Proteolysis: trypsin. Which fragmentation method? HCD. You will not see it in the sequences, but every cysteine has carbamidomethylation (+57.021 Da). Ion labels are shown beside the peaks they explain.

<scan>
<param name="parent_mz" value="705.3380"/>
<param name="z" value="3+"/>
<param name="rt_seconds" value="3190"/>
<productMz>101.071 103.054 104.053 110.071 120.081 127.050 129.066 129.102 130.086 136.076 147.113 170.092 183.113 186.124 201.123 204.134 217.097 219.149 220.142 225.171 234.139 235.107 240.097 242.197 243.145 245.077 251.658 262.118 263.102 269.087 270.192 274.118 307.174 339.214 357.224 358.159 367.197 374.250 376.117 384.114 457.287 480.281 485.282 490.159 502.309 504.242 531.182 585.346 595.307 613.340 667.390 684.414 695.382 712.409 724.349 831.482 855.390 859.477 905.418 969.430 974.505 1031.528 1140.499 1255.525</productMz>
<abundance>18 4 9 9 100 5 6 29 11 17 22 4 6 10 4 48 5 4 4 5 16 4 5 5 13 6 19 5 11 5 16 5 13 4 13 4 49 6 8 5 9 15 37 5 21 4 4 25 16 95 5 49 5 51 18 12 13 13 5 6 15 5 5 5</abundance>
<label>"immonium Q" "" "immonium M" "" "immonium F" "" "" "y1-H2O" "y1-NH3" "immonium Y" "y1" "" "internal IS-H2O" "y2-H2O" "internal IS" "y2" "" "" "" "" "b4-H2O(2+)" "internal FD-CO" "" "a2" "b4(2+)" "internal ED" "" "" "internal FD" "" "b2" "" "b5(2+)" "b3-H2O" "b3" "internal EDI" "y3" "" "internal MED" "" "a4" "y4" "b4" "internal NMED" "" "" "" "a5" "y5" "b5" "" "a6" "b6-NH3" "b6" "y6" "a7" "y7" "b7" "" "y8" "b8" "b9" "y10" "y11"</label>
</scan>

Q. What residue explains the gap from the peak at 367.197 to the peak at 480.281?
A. Gap: 113.084 | Match: leucine or isoleucine (L/I) | Residue mass: 113.084

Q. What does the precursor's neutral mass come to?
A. 2112.992 Da, found by subtracting 1.00728 from the m/z and multiplying the difference by 3.

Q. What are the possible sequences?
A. RISQQVFDGNNMEDIYGK
Estimated confidence: very strong, 99%
Lower-ranked matches: none

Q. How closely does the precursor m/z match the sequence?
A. Error +1.1 ppm vs. calculated m/z 705.3372.

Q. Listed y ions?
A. y1, y2, y3, y4, y5, y6, y7, y8, y10 and y11.

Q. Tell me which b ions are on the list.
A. b2, b3, b4, b5, b6, b7, b8 and b9.